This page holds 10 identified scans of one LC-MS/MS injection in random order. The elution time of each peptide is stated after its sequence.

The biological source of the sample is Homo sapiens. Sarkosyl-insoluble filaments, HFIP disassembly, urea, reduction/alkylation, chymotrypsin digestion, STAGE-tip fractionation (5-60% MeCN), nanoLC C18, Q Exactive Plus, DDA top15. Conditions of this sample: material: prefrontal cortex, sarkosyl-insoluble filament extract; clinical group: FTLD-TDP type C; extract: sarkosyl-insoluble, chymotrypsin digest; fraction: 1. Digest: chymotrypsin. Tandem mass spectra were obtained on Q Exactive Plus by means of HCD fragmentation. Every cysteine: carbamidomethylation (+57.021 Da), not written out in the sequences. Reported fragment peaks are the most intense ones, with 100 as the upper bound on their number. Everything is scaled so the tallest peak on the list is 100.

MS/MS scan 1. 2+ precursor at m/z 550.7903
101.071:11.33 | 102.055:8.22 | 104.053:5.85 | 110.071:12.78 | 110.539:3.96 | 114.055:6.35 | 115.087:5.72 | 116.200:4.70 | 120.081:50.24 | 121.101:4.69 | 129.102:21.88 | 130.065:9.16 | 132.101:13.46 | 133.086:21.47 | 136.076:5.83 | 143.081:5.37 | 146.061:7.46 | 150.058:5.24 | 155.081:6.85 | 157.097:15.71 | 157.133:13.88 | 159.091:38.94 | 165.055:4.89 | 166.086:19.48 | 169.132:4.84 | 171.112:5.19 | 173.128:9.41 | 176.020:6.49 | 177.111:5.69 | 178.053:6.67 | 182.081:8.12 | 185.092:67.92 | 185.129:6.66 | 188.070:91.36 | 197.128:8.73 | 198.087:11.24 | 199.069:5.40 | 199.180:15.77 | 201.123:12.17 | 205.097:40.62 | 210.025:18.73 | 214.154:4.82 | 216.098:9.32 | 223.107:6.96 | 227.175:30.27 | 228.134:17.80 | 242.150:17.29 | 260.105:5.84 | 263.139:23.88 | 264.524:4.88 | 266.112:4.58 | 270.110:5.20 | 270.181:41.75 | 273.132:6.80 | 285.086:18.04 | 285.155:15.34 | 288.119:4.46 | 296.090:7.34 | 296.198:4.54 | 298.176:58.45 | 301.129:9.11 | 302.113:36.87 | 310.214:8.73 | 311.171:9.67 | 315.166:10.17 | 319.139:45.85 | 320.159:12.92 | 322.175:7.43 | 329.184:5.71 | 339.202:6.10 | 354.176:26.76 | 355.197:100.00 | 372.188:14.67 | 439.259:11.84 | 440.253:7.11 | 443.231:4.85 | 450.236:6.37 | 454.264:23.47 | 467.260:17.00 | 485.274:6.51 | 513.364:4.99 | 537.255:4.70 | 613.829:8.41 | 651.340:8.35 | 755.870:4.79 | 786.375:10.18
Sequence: [+42.0106]-AALGVQSINW
Posterior probability: 99%
Peak identities: imm. Q (101.071), b1 (114.055), a2 (157.097), imm. W (159.091), b2 (185.092), y1 (205.097), int(ALG) (242.150), a3 (270.181), int(GVQ) (285.155), b3 (298.176), y2-H2O (301.129), y2-NH3 (302.113), int(VQS) (315.166), y2 (319.139), b4 (355.197), int(GVQS) (372.188), b5 (454.264), b7-H2O (651.340), y7-NH3 (786.375)
RT (min): 98.6

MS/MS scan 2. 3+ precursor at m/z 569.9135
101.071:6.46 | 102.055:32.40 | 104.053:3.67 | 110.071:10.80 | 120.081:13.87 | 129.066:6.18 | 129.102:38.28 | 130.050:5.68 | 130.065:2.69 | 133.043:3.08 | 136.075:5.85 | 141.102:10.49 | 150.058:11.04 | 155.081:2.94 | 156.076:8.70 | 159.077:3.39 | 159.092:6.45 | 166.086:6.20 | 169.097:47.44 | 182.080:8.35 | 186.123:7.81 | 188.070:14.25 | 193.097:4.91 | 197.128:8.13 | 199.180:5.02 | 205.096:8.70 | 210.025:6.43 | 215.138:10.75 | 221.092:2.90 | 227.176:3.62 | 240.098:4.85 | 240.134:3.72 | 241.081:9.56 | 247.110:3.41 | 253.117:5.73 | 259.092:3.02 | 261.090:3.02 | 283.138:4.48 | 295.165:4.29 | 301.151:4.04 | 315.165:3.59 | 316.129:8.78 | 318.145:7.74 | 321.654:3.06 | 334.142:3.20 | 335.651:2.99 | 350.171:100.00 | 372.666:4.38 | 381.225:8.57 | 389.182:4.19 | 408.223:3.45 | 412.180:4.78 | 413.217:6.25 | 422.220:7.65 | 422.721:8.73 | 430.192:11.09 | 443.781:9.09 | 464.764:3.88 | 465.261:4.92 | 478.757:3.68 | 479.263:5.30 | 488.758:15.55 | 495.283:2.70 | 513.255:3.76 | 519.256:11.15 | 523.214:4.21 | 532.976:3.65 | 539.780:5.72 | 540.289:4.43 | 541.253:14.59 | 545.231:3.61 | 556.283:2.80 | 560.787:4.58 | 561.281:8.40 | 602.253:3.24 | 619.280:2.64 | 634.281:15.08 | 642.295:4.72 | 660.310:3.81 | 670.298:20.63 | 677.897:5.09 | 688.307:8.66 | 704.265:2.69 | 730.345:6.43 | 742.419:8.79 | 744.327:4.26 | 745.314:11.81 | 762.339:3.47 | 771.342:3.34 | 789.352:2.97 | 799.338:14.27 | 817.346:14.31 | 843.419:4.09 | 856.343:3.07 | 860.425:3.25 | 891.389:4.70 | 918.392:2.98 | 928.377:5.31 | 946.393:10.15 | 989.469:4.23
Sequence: ELRCEEEQDGKEW
Posterior probability: 99%
Peak identities: imm. Q (101.071), a1 (102.055), imm. C(cam) (133.043), imm. W (159.092), y1 (205.096), a2 (215.138), int(DGK) (301.151), int(GKE) (315.165), y2-H2O (316.129), y2 (334.142), b5-H2O++ (335.651), y6-H2O++ (372.666), b3-H2O (381.225), int(DGKE) (430.192), y4 (519.256), b4-H2O (541.253), y5 (634.281), a5 (660.310), b5-H2O (670.298), b5 (688.307), y6-H2O (744.327), y6-NH3 (745.314), y6 (762.339), a6 (789.352), b6-H2O (799.338), b6 (817.346), y7 (891.389), a7 (918.392), b7-H2O (928.377), b7 (946.393)
RT (min): 34.0

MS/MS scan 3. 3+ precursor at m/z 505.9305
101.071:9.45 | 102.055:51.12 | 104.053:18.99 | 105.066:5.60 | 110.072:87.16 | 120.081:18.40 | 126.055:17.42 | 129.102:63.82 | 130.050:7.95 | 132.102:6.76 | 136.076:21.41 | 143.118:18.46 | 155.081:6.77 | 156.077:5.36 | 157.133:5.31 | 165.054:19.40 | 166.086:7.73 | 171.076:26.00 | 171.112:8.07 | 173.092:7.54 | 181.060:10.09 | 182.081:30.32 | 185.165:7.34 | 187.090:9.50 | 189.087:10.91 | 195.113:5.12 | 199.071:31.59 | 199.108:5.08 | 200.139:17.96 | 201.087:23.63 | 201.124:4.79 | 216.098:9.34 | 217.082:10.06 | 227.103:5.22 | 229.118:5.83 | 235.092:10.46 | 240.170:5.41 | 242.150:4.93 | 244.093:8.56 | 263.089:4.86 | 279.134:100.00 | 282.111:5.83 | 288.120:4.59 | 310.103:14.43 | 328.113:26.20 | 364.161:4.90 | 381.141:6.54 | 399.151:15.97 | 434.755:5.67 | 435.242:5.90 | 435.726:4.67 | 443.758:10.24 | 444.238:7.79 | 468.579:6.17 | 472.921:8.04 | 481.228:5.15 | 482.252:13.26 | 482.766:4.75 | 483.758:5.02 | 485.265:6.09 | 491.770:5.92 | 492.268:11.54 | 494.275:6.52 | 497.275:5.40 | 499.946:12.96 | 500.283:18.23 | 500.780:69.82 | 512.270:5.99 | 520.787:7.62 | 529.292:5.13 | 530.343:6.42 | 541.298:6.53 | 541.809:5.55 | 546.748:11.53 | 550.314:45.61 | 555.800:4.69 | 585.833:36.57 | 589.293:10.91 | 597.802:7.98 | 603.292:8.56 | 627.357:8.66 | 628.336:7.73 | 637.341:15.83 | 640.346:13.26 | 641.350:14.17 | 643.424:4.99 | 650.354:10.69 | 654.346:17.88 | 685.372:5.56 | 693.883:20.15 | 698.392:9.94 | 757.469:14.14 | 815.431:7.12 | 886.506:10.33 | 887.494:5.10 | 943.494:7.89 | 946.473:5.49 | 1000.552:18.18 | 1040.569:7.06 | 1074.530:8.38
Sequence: ESEAVNENLRKNL
Posterior probability: 99%
Peak identities: a1 (102.055), y1 (132.102), a2 (189.087), b2-H2O (199.071), b2 (217.082), y2-NH3 (229.118), int(SEA) (288.120), b3-H2O (328.113), b4-H2O (399.151), y7-H2O++ (434.755), y7-NH3++ (435.242), y7++ (443.758), y8-H2O++ (491.770), y8-NH3++ (492.268), y8++ (500.780), y4 (530.343), y9++ (550.314), y10++ (585.833), y11-H2O++ (641.350), y5 (643.424), y11++ (650.354), y6 (757.469), y7 (886.506), y8 (1000.552)
RT (min): 39.1

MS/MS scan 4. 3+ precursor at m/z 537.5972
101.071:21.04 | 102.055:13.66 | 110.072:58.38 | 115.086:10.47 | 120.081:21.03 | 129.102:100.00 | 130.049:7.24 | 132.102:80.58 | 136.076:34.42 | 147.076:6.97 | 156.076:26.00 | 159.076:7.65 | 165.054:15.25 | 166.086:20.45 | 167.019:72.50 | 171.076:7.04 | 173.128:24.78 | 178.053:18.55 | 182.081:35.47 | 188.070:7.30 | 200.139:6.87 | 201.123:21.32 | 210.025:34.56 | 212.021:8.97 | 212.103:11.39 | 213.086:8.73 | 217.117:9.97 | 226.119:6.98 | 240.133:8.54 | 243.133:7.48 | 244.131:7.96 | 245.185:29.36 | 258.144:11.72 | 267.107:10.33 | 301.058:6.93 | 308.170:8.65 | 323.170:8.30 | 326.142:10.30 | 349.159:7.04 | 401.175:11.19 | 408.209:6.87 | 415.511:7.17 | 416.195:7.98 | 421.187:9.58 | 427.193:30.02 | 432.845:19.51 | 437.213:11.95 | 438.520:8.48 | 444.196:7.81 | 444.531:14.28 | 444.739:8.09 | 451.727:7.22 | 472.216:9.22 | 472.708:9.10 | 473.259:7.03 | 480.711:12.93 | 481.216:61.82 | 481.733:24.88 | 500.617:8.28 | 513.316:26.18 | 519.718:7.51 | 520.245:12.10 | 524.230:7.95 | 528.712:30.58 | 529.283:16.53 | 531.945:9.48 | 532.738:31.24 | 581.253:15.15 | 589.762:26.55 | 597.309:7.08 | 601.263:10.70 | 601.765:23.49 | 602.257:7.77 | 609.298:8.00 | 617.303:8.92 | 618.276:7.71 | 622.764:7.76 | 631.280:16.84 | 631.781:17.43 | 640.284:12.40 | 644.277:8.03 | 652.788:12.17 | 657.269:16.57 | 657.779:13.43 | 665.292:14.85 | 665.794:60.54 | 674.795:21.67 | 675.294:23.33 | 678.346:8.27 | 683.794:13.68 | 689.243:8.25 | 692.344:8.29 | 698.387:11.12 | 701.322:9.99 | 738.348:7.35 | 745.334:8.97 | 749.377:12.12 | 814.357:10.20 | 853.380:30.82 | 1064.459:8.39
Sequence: KSQHQEDPNNTSLL
Posterior probability: 99%
Peak identities: imm. Q (101.071), imm. E (102.055), imm. H (110.072), y1 (132.102), y2 (245.185), int(PNN) (326.142), b7++ (427.193), int(SQHQ) (481.216), b9-NH3++ (524.230), b9++ (532.738), b10-NH3++ (581.253), b10++ (589.762), b11-H2O++ (631.280), b11-NH3++ (631.781), b11++ (640.284), b12-H2O++ (674.795), b12-NH3++ (675.294), b12++ (683.794), b6 (738.348), b7 (853.380), b9 (1064.459)
RT (min): 32.6

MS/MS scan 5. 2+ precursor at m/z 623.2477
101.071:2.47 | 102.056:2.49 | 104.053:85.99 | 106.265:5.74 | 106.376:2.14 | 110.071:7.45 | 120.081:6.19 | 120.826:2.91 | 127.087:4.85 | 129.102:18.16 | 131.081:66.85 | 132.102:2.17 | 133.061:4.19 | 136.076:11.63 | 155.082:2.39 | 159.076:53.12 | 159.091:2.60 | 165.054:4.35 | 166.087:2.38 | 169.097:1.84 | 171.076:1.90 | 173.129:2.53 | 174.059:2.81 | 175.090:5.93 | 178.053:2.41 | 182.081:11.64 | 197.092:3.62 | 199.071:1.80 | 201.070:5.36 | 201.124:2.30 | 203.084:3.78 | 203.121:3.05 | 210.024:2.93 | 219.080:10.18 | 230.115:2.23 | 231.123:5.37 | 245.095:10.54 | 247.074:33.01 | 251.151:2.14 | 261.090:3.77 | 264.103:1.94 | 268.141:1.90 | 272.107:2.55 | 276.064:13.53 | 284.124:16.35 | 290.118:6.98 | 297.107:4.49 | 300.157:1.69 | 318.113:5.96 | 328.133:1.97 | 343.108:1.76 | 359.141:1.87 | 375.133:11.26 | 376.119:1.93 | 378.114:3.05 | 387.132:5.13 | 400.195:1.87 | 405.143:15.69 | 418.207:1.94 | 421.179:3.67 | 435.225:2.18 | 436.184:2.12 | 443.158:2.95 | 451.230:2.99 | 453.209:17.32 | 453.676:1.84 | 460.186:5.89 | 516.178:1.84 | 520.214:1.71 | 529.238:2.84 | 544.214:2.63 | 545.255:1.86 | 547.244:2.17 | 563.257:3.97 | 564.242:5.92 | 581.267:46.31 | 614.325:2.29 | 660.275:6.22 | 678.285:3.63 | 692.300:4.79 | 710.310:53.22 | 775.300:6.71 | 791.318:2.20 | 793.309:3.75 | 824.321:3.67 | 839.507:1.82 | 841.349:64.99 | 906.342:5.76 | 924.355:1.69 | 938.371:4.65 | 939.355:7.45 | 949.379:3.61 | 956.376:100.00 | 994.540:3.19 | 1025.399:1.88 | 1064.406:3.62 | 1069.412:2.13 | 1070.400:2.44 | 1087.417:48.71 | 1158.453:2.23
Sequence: SAMDMEQRDY
Posterior probability: 99%
Peak identities: imm. Q (101.071), imm. E (102.056), imm. M (104.053), a2 (131.081), imm. Y (136.076), b2 (159.076), int(AM-CO) (175.090), y1 (182.081), int(AM) (203.084), int(MD-CO) (219.080), int(MD) (247.074), int(ME) (261.090), b3-H2O (272.107), b3 (290.118), y2 (297.107), int(AMD) (318.113), int(DME) (376.119), int(MDM) (378.114), b4-H2O (387.132), int(QRD) (400.195), b4 (405.143), y6++ (421.179), y3-NH3 (436.184), y3 (453.209), int(EQRD) (529.238), y8++ (544.214), y4-H2O (563.257), y4-NH3 (564.242), y4 (581.267), y5-H2O (692.300), y5 (710.310), y6-NH3 (824.321), y6 (841.349), y7-H2O (938.371), y7-NH3 (939.355), b8 (949.379), y7 (956.376), b9 (1064.406), y8-H2O (1069.412), y8-NH3 (1070.400), y8 (1087.417), y9 (1158.453)
RT (min): 38.2

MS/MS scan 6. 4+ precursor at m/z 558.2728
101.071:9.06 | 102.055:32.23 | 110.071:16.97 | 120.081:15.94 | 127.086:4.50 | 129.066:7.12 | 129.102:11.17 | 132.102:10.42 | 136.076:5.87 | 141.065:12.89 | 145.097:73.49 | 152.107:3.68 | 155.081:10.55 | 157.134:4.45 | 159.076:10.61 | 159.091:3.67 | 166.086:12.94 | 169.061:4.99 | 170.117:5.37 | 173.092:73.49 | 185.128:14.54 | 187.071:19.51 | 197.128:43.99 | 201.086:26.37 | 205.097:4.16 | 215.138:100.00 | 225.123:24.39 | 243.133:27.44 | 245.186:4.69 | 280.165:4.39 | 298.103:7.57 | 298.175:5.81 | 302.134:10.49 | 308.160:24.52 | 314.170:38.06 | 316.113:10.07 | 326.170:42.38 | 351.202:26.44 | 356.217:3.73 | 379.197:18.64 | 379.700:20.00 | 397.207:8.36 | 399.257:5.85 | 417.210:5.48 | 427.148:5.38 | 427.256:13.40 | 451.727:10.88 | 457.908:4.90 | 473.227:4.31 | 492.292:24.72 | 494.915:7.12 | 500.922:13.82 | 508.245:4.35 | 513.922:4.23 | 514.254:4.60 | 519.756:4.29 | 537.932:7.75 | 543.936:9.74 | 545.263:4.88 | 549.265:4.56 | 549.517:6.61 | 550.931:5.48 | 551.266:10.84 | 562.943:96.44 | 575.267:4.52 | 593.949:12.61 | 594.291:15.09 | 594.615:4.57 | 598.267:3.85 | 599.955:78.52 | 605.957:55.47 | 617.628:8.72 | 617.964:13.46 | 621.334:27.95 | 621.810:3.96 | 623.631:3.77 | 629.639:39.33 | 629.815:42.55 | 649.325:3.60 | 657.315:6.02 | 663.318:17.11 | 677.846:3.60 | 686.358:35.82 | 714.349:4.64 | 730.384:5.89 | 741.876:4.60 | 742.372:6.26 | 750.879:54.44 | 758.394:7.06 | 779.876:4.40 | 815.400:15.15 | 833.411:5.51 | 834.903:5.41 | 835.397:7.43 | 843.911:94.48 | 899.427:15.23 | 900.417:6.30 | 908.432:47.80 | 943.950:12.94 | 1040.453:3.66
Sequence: ELTAEGEEIAREGSHEARVF
Posterior probability: 99%
Peak identities: a1 (102.055), imm. H (110.071), imm. F (120.081), int(TA-CO) (145.097), int(TA-H2O) (155.081), int(IA-CO) (157.134), int(EG-CO) (159.076), y1 (166.086), int(EG-H2O) (169.061), int(TA) (173.092), int(IA) (185.128), int(EG) (187.071), int(AE) (201.086), a2 (215.138), b2-H2O (225.123), b2 (243.133), int(EGE-H2O) (298.103), int(TAE) (302.134), int(EIA) (314.170), int(EGE) (316.113), b3-H2O (326.170), y6++ (379.700), b4-H2O (397.207), y8++ (451.727), y12+++ (457.908), y4 (492.292), y13+++ (500.922), y14+++ (543.936), y15+++ (562.943), y16+++ (605.957), y5 (621.334), y17+++ (629.639), y11++ (629.815), y18+++ (663.318), y12-NH3++ (677.846), y12++ (686.358), y13-H2O++ (741.876), y13-NH3++ (742.372), y13++ (750.879), y6 (758.394), y14++ (815.400), y15-H2O++ (834.903), y15-NH3++ (835.397), y15++ (843.911), y16-H2O++ (899.427), y16++ (908.432), y17++ (943.950)
RT (min): 76.4

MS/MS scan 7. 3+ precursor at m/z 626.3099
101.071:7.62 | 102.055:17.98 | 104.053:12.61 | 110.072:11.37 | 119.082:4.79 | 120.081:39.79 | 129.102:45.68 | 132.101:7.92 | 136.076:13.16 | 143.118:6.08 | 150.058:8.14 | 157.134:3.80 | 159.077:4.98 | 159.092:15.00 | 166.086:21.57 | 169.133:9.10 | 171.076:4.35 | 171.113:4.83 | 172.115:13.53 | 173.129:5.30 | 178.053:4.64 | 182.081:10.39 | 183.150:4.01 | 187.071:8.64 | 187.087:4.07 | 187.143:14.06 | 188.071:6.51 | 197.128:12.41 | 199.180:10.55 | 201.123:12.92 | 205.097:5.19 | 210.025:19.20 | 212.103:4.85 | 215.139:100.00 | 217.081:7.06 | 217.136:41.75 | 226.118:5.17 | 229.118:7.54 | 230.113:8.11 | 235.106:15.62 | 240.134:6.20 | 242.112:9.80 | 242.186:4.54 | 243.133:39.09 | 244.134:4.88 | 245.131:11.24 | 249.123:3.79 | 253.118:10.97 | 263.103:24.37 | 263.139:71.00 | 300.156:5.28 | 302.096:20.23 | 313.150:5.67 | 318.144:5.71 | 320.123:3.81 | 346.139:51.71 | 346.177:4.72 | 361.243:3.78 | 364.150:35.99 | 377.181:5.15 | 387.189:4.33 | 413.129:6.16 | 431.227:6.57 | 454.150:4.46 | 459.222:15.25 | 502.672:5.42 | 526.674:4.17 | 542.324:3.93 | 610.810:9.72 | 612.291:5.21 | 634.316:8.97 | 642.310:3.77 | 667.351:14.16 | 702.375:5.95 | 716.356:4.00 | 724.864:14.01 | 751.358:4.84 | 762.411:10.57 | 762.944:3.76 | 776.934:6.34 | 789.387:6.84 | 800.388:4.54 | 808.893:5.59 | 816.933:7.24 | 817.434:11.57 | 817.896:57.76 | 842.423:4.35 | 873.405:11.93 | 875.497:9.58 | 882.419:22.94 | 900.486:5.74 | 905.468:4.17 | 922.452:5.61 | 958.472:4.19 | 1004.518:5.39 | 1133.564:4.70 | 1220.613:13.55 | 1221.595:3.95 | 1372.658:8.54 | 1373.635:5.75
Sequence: LEGEDLSEELKKENPF
Posterior probability: 99%
Peak identities: imm. E (102.055), imm. F (120.081), y1 (166.086), a2 (215.139), b2 (243.133), b2 isotope (244.134), y2 (263.139), b3 (300.156), int(GED) (302.096), y3 (377.181), y10++ (610.810), y5 (634.316), y11++ (667.351), y12-NH3++ (716.356), y12++ (724.864), y6 (762.411), y13++ (789.387), y14-H2O++ (808.893), y14++ (817.896), y7 (875.497), y15++ (882.419), y10 (1220.613)
RT (min): 89.9

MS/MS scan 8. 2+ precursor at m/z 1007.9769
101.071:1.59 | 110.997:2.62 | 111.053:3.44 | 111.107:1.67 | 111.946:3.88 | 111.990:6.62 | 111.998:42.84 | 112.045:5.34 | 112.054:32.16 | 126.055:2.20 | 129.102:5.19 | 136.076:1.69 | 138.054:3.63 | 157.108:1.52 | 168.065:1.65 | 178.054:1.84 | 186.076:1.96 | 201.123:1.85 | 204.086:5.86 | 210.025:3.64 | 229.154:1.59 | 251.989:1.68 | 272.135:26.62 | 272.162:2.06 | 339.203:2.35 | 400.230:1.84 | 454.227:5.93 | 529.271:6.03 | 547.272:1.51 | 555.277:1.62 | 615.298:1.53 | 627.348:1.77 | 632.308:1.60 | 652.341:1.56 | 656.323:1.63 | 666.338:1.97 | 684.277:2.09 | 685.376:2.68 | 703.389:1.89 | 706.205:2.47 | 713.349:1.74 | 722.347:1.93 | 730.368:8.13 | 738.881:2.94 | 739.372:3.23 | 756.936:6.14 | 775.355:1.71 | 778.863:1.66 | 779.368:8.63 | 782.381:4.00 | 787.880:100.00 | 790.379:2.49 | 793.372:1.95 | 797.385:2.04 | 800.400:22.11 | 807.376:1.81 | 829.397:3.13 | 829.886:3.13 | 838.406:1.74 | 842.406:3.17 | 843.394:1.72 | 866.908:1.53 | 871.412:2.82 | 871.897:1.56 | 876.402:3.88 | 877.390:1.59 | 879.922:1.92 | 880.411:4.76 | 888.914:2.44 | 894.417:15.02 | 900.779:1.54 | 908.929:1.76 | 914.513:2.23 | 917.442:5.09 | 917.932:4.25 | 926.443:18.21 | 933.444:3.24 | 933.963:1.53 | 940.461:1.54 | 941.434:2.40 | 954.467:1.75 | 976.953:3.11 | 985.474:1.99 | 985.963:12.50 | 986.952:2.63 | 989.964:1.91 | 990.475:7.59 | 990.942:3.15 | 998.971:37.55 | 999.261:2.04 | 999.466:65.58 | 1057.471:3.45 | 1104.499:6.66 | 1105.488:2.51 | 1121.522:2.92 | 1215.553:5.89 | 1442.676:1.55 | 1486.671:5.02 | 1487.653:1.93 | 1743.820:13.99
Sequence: RDKERDASYPLQDTTGY
Posterior probability: 99%
Peak identities: imm. Q (101.071), imm. Y (136.076), b2 (272.135), int(PLQ) (339.203), b3 (400.230), int(PLQD) (454.227), b4 (529.271), int(PLQDT) (555.277), int(PLQDTT) (656.323), b11++ (666.338), y6 (684.277), b5 (685.376), b12++ (730.368), b13-H2O++ (778.863), b6-H2O (782.381), b13++ (787.880), b6 (800.400), b14-H2O++ (829.397), b14-NH3++ (829.886), b14++ (838.406), y8-H2O (876.402), y8-NH3 (877.390), b15-H2O++ (879.922), b15-NH3++ (880.411), b15++ (888.914), y8 (894.417), b16-NH3++ (908.929), b16++ (917.442), b8-H2O (940.461), b8-NH3 (941.434), parent-H2O++ (998.971), parent-NH3++ (999.466), y9 (1057.471), b9-NH3 (1104.499), b9 (1121.522), y11 (1215.553), y13 (1486.671), y15 (1743.820)
RT (min): 44.6

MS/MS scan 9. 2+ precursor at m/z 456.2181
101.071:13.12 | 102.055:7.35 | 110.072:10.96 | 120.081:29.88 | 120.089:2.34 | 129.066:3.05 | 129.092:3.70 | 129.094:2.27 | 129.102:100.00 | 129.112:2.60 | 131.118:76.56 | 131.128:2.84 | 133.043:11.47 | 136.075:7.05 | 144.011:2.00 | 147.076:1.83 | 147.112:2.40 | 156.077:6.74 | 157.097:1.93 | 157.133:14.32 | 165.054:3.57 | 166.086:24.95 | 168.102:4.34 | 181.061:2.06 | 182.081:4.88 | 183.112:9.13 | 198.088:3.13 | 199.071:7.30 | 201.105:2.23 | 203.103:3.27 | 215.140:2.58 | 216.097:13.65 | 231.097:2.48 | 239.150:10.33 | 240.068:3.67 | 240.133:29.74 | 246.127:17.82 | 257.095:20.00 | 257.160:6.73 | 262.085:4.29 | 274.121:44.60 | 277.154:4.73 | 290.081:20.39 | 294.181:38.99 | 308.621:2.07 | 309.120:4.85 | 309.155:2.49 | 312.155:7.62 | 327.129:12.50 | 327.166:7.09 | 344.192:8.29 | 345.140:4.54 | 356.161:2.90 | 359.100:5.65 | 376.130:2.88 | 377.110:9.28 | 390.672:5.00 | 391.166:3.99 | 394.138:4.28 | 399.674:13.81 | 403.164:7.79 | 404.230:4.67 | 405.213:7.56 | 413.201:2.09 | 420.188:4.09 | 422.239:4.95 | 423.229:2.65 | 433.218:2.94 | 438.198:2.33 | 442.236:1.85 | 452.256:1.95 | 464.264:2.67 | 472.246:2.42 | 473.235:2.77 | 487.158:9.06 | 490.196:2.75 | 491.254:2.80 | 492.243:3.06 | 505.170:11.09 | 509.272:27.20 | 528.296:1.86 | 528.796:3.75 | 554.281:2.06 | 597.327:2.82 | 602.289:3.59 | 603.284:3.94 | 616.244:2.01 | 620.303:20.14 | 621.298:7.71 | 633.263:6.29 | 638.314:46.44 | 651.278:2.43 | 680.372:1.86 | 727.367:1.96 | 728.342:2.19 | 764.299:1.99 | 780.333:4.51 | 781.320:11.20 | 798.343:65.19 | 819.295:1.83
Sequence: LCESQKF
Posterior probability: 99%
Peak identities: imm. Q (101.071), imm. E (102.055), imm. F (120.081), imm. C(cam) (133.043), y1 (166.086), int(SQ-H2O) (198.088), int(SQ) (216.097), a2 (246.127), int(QK) (257.160), int(CE-CO) (262.085), b2 (274.121), y2-NH3 (277.154), int(CE) (290.081), y2 (294.181), int(ESQ-H2O) (327.129), int(SQK) (344.192), int(ESQ) (345.140), int(CES-H2O) (359.100), int(CES) (377.110), y6-H2O++ (390.672), y6-NH3++ (391.166), y6++ (399.674), b3 (403.164), y3-H2O (404.230), y3-NH3 (405.213), y3 (422.239), int(ESQK) (473.235), b4 (490.196), y4-NH3 (492.243), int(CESQ) (505.170), y4 (509.272), y5-H2O (620.303), y5 (638.314), b6-H2O (728.342), y6-H2O (780.333), y6-NH3 (781.320), y6 (798.343)
RT (min): 26.2

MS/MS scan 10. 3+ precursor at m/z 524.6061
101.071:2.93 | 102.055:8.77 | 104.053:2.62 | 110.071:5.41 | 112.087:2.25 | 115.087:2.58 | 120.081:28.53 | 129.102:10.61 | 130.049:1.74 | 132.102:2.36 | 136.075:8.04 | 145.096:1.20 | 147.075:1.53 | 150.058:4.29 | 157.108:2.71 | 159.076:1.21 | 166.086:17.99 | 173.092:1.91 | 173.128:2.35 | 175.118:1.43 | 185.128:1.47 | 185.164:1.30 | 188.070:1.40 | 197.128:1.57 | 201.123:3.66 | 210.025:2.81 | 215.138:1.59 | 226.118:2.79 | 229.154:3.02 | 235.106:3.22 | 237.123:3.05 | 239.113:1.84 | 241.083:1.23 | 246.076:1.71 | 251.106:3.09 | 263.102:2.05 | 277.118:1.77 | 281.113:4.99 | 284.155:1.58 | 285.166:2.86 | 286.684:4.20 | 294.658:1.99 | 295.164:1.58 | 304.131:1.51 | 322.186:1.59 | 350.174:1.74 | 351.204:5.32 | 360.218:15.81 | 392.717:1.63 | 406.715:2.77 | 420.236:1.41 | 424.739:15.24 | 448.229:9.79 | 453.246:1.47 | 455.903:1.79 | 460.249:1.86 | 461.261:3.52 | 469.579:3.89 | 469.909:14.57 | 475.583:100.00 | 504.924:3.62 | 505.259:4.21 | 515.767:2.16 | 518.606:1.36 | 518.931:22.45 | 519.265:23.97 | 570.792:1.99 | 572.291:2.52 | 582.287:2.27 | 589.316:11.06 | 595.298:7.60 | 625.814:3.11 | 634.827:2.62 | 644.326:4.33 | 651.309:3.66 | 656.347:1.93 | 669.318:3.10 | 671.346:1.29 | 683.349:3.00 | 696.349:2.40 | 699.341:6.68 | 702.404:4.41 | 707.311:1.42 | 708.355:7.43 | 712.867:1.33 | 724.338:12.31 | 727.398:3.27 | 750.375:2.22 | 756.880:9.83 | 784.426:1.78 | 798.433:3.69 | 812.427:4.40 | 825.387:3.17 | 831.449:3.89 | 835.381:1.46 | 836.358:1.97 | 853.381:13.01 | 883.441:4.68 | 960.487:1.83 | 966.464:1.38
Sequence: RQYFEEIQRRF
Posterior probability: 99%
Peak identities: imm. Q (101.071), imm. E (102.055), imm. R-NH3 (112.087), imm. F (120.081), imm. Y (136.075), y1 (166.086), b2 (285.166), y4-NH3++ (295.164), y2 (322.186), y5++ (360.218), a3 (420.236), y6++ (424.739), b3 (448.229), y3-NH3 (461.261), parent-H2O+++ (518.606), parent-NH3+++ (518.931), parent-NH3+++ isotope (519.265), y4-NH3 (589.316), b4 (595.298), b9++ (625.814), y9++ (644.326), y5-NH3 (702.404), b5-NH3 (707.311), y10++ (708.355), b5 (724.338), a6 (825.387), y6-NH3 (831.449), b6-NH3 (836.358), b6 (853.381), y7-NH3 (960.487), b7 (966.464)
RT (min): 62.7